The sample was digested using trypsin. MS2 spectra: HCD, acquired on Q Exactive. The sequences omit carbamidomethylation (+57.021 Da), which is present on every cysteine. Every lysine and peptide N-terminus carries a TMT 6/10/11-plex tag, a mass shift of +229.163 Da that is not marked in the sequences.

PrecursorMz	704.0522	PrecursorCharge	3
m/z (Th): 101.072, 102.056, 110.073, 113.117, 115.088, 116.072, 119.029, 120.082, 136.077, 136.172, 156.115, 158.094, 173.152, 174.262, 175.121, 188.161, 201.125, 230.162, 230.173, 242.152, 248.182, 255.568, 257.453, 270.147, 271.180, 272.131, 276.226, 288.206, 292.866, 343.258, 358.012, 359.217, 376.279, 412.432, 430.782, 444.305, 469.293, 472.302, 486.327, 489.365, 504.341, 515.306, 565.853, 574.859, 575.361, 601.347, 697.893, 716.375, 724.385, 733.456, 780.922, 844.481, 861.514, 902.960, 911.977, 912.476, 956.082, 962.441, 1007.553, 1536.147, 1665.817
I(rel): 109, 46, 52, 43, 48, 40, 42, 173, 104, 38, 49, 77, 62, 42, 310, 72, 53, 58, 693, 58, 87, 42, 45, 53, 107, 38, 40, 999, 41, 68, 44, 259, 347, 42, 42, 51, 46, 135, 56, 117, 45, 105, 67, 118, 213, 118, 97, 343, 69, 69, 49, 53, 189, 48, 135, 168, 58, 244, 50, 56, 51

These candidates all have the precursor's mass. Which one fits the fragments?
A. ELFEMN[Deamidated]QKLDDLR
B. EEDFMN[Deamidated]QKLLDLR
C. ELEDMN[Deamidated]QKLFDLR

Candidate C. Ion types: b and y; matched: 5 for A, 4 for B and 12 for C.

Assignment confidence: confident, 98%
Peak annotations: immonium Q 101.072 | immonium E 102.056 | immonium F 120.082 | y1-NH3 158.094 | y1 175.121 | intact tag 230.173 | y2-NH3 271.180 | y2 288.206 | b1 359.217 | a2 444.305 | b2 472.302 | internal QK 486.327 | y7-H2O^2 565.853 | y7^2 574.859 | b3 601.347 | y9^2 697.893 | b4 716.375 | b8^2 724.385 | internal KLFD 733.456 | b9^2 780.922 | b11^2 911.977 | b11^2 iso1 912.476 | b6 962.441